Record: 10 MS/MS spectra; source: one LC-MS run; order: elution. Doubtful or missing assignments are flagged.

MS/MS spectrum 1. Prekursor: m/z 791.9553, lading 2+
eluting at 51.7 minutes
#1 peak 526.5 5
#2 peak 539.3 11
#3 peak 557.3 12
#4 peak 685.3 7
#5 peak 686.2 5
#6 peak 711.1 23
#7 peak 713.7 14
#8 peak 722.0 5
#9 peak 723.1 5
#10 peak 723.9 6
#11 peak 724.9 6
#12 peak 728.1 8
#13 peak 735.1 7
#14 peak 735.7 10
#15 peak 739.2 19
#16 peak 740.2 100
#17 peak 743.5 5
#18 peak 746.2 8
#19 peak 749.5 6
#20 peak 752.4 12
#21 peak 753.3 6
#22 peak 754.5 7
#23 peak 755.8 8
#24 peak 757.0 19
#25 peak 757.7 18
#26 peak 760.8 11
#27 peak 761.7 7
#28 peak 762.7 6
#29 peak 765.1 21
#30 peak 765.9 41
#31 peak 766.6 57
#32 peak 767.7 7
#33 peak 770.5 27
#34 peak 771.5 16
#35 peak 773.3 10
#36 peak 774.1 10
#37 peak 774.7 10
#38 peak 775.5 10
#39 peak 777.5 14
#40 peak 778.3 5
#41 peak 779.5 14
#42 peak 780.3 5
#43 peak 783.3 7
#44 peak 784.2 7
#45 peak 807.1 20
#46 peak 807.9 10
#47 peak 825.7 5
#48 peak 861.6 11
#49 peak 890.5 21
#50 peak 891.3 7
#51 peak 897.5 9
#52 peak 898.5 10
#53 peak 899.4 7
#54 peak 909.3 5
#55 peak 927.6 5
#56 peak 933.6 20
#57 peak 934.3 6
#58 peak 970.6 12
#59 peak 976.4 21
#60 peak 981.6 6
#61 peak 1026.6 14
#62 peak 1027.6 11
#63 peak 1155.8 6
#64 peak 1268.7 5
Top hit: KE(+57.02)LEEIVQPIISK [very weak] / (+57.02)-KELEEIVQPIISK [very weak] / K(+57.02)ELEEIVQPIISK [very weak]
The peaks do not settle the modification site.
What each peak is for the first candidate:
  685.3 y6
  897.5 y8
  1155.8 y10
  1268.7 y11
  728.1 y12²⁺
  898.5 b7
  539.3 b4-H2O or y5-H2O
  557.3 b4 or y5
  1026.6 y9 or b8

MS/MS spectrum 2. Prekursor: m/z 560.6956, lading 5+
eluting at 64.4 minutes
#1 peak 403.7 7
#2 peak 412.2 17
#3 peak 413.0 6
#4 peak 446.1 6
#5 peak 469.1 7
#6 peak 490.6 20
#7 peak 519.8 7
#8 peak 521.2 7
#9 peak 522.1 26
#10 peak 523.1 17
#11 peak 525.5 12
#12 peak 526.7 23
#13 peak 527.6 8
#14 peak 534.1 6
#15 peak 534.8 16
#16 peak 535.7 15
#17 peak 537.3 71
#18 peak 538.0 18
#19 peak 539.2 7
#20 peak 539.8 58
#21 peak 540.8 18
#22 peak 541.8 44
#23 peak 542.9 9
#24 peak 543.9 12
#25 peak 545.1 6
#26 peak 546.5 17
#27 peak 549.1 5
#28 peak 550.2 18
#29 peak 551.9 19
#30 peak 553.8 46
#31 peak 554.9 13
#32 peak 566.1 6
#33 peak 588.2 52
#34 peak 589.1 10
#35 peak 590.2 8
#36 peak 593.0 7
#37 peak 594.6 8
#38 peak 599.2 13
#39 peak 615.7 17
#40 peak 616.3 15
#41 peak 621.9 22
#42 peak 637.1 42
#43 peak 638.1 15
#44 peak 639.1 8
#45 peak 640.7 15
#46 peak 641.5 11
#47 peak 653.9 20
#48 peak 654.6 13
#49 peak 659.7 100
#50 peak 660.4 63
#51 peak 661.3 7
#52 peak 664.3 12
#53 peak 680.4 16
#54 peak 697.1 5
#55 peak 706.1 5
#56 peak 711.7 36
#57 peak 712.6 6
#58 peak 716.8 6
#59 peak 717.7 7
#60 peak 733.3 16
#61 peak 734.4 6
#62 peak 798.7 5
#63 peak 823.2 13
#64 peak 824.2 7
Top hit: no reliable match

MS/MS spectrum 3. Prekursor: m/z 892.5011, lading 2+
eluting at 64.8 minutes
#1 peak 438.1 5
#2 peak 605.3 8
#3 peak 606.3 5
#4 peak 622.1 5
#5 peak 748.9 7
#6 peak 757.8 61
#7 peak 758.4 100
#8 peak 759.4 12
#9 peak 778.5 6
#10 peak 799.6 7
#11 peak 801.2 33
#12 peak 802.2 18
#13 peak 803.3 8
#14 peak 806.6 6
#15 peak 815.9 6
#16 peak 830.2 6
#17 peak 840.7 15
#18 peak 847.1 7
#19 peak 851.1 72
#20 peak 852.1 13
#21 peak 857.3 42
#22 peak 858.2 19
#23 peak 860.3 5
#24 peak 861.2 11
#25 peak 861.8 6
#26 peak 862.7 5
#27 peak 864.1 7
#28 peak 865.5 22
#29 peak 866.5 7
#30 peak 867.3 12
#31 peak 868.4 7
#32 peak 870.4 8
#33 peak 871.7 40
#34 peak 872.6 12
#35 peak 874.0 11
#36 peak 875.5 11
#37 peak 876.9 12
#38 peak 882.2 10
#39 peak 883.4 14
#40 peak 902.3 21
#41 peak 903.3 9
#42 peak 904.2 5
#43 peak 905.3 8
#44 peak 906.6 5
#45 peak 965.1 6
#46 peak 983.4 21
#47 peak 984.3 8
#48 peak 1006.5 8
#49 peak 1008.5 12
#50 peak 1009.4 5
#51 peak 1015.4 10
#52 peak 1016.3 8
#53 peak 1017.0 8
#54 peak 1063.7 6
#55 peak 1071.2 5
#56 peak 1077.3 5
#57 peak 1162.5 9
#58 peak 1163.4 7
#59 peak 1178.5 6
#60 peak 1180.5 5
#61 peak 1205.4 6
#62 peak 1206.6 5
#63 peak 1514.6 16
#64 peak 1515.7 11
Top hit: (+57.02)-LVPLVQATFPENAVTK [weak]
What each peak is:
  758.4 y7
  905.3 y8
  1006.5 y9
  1514.6 y14
  757.8 y14²⁺
  778.5 b7
  1008.5 b9-H2O
  883.4 p-H2O²⁺
  759.4 y7+i
  1515.7 y14+i

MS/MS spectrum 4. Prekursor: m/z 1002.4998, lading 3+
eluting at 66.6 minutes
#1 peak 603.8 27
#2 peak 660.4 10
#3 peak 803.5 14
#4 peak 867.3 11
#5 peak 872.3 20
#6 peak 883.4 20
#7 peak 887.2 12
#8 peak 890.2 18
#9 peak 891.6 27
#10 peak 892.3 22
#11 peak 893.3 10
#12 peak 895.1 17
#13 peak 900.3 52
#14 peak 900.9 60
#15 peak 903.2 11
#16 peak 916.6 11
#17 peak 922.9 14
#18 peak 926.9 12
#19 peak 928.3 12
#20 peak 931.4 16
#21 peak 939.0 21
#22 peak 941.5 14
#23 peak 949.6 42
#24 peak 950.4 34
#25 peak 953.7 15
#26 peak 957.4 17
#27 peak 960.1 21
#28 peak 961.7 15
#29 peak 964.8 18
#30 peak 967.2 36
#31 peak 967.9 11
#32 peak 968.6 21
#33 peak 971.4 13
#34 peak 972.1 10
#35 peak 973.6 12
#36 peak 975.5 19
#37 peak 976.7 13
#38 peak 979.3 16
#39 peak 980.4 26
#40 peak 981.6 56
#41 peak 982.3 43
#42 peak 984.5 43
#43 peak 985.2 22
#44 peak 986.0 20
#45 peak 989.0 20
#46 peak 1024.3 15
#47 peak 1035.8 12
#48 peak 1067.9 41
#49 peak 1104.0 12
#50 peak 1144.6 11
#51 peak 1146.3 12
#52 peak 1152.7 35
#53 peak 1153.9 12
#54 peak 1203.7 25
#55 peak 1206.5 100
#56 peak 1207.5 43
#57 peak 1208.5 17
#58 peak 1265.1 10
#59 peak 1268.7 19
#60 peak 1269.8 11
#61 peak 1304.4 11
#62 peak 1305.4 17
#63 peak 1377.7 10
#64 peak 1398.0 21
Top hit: VLGEAMTGISQNAKN(+0.98)GNLPEFGDAIATASK [moderate] / VLGEAMTGISQNAKNGN(+0.98)LPEFGDAIATASK [very weak]
The peaks do not settle the modification site.
What each peak is for the first candidate:
  980.4 y10
  1206.5 y12
  660.4 y13²⁺
  803.5 y16²⁺
  867.3 y17²⁺
  903.2 y18²⁺
  960.1 y19²⁺
  1067.9 y21²⁺
  1152.7 y23²⁺
  1268.7 y25²⁺
  1304.4 y26²⁺
  872.3 b9
  900.9 b18²⁺
  1265.1 b25²⁺
  1207.5 y12+i

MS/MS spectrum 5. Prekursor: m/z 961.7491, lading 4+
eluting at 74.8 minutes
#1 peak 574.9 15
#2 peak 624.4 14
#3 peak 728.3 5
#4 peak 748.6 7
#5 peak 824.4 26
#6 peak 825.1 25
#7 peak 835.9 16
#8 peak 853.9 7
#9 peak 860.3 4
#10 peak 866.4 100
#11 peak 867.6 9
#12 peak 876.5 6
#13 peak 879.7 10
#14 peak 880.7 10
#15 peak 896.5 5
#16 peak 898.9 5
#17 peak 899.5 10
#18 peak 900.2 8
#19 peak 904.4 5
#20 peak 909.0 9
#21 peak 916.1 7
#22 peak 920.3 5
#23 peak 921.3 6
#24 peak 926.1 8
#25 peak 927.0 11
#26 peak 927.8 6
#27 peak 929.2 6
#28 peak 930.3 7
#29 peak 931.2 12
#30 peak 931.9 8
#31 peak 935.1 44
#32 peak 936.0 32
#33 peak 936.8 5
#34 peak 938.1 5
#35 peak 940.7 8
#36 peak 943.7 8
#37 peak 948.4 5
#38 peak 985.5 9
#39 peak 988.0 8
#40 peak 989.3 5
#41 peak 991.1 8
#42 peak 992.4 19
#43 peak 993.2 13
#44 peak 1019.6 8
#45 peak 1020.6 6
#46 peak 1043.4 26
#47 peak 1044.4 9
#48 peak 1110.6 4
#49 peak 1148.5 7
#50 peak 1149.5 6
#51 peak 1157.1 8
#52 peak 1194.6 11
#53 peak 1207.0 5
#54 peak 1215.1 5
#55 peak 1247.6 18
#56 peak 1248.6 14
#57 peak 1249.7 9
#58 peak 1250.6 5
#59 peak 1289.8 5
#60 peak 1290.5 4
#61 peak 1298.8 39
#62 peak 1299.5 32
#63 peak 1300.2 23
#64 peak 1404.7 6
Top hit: KGSITSVQAIYVPADDLTDPAPATTFAHLDATTVLSR at M+1 [very weak] / KGSITSVQ(+0.98)AIYVPADDLTDPAPATTFAHLDATTVLSR [very weak] / KGSITSVQAIYVPADDLTDPAPATTFAHLDATTVLSR(+0.98) [very weak]
What each peak is for the first candidate:
  935.1 y18²⁺
  992.4 y19²⁺
  1043.4 y20²⁺
  1298.8 y25²⁺
  866.4 y25³⁺
  991.1 y28³⁺
  985.5 b10
  1148.5 b11
  574.9 b11²⁺
  1247.6 b12
  624.4 b12²⁺
  879.7 b17²⁺
  988.0 b19²⁺
  926.1 y18-H2O²⁺
  1157.1 y22²⁺ or b34³⁺
  1149.5 b11+i
  1248.6 b12+i

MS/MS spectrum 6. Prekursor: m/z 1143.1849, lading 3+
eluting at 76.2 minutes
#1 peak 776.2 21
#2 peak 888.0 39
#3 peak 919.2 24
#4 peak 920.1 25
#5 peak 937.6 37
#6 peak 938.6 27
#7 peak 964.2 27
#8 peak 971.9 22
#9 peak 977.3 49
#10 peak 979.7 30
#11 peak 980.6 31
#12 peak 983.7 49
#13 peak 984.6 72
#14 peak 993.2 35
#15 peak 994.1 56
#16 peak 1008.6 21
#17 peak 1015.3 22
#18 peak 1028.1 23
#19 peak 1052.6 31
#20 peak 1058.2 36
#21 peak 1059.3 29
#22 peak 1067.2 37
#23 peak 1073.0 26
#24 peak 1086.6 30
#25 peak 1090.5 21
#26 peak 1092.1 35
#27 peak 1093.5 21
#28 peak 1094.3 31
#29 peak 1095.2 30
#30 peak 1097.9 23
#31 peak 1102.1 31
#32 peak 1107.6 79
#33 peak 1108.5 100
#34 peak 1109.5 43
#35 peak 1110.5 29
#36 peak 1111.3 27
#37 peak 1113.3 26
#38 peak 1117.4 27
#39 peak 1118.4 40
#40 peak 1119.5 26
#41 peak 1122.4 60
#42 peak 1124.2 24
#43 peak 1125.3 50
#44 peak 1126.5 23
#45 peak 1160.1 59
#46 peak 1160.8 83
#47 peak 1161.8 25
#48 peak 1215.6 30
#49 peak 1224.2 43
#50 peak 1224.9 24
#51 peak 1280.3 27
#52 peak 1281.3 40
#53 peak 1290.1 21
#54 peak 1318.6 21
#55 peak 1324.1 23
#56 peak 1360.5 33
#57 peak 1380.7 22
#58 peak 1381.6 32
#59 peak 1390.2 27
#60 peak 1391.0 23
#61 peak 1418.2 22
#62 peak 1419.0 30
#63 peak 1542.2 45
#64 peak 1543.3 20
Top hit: ESESC(+57.02)DC(+57.02)LQGFQIVH(+57.02)SLGGGTGSGMGTLLMNK [very weak]
What each peak is:
  776.2 y7
  1108.5 y11
  1380.7 y15
  888.0 y18²⁺
  937.6 y19²⁺
  994.1 y20²⁺
  1058.2 y21²⁺
  1160.1 y23²⁺
  1224.2 y24²⁺
  1360.5 y26²⁺
  1418.2 y27²⁺
  1090.5 y11-H2O

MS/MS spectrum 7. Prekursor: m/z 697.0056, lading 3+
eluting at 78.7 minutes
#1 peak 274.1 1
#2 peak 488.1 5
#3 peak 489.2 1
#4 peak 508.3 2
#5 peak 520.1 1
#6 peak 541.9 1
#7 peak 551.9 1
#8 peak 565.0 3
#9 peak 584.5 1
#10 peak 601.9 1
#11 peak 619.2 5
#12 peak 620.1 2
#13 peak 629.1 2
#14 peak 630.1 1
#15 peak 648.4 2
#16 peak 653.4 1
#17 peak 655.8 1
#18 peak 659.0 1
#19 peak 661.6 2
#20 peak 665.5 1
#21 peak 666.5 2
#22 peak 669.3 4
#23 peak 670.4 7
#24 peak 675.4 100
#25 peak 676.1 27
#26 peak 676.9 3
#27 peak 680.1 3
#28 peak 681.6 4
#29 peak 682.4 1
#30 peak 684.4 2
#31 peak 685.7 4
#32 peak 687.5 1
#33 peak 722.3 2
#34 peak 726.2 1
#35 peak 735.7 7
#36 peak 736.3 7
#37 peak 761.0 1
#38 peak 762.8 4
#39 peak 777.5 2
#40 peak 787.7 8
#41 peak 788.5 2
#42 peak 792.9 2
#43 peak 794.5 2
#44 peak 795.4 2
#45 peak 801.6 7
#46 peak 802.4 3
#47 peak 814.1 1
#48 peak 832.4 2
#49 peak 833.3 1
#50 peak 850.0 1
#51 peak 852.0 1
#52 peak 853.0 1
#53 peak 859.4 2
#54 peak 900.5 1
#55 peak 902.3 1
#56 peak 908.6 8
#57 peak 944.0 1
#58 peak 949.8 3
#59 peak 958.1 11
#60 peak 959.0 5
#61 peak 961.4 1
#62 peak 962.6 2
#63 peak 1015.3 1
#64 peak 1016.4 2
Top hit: (+57.02)-GHYTEGAELIENVMDVVR [weak] / GH(+57.02)YTEGAELIENVMDVVR [very weak] / GHYTE(+57.02)GAELIENVMDVVR [very weak]
The peaks do not settle the modification site.
What each peak is for the first candidate:
  619.2 y5
  787.7 y14²⁺
  508.3 b9²⁺
  565.0 b10²⁺
  801.6 b14²⁺
  908.6 b16²⁺
  958.1 b17²⁺
  620.1 y5+i

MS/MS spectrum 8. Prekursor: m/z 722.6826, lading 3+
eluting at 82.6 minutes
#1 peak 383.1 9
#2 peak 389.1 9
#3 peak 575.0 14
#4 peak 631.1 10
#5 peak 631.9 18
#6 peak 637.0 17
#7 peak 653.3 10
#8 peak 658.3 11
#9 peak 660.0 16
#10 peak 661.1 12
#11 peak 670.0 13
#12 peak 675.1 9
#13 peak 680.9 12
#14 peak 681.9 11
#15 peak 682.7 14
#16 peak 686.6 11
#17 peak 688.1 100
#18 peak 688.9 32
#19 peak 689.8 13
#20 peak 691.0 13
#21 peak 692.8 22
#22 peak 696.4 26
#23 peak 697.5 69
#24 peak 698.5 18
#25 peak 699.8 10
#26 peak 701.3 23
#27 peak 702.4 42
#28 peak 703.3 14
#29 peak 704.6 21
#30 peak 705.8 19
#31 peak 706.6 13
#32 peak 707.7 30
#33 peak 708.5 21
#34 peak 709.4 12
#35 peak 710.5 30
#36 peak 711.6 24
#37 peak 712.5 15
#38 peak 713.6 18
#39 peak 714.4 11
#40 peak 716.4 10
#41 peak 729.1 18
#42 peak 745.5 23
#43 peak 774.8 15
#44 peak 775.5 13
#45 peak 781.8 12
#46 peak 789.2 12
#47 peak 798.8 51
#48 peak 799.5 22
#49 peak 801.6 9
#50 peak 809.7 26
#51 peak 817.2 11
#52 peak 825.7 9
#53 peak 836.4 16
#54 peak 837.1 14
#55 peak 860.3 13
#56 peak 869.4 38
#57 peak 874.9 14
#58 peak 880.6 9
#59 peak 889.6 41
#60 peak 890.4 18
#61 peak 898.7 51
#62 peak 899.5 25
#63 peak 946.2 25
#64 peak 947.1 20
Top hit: C(+57.02)DLC(+57.02)QEVLADIGFVKN(+0.98)AGR [moderate]
What each peak is:
  575.0 y11²⁺
  680.9 y13²⁺
  745.5 y14²⁺
  809.7 y15²⁺
  889.6 y16²⁺
  946.2 y17²⁺
  389.1 b3
  688.1 b12²⁺

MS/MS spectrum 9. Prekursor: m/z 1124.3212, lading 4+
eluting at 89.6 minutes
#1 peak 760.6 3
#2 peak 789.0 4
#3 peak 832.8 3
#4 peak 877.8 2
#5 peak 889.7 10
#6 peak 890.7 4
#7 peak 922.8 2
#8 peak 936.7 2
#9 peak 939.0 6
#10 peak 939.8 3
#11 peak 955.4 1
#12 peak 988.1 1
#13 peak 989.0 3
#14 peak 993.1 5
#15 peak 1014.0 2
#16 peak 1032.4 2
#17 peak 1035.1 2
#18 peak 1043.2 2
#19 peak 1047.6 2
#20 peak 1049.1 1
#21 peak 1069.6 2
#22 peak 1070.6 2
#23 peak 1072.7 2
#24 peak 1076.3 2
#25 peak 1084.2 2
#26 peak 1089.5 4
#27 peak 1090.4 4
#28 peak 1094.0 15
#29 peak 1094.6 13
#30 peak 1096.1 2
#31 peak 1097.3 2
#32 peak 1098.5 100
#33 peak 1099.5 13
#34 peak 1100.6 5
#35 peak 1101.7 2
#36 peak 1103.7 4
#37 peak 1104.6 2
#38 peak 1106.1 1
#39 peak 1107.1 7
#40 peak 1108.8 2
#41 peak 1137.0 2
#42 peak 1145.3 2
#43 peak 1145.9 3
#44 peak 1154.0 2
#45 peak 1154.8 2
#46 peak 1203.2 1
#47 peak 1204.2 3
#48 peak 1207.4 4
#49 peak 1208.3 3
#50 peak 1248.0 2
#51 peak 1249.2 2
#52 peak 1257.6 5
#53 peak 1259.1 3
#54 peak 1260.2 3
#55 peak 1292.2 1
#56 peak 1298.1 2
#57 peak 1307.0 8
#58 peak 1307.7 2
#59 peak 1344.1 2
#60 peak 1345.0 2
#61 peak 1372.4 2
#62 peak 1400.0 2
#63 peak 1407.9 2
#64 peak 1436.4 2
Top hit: THLYTLILNPDNSFEILVDQSVVNSGNLLNDM(+57.02)TPPVNPSR [very weak] / THLYTLILNPDNSFEILVDQSVVNSGNLLND(+57.02)MTPPVNPSR [very weak]
The peaks do not settle the modification site.
What each peak is for the first candidate:
  1069.6 b9
  993.1 b17²⁺
  1307.0 b23²⁺

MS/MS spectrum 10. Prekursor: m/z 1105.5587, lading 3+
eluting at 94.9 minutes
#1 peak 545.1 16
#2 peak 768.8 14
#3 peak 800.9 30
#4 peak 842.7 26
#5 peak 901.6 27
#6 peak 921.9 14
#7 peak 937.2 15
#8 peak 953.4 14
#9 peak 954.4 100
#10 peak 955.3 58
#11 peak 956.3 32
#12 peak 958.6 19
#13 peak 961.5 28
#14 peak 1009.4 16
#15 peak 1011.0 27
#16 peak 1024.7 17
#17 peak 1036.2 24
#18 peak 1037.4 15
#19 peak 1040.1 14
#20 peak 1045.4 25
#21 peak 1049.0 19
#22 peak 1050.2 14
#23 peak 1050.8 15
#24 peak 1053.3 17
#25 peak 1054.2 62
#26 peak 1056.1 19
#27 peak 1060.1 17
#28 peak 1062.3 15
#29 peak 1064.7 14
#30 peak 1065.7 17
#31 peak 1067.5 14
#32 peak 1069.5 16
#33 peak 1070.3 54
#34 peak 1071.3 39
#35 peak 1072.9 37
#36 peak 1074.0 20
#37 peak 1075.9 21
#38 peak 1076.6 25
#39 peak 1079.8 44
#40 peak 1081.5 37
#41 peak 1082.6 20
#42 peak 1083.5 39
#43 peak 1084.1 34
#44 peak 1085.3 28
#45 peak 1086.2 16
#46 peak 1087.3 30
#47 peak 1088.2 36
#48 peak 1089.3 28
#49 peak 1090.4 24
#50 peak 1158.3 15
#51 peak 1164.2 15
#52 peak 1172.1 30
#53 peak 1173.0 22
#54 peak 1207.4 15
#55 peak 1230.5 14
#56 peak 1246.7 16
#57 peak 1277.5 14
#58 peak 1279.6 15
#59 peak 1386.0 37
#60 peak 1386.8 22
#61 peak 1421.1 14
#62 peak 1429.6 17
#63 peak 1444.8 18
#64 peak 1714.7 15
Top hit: TAPLLEAVDNLSAFASNPEFSSVPAQISPEGR [moderate]
What each peak is:
  545.1 y5
  954.4 y9
  901.6 y17²⁺
  937.2 y18²⁺
  1011.0 y19²⁺
  1024.7 b10
  800.9 b16²⁺
  1088.2 b21²⁺
  1386.0 b27²⁺
  1429.6 b28²⁺
  1172.1 b23-H2O²⁺
  1714.7 y16 or b17
  955.3 y9+i

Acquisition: The proteins underwent trypsin digestion. The experiment used CID for fragmentation. Fragment masses are of low resolution, good to about 0.5 m/z.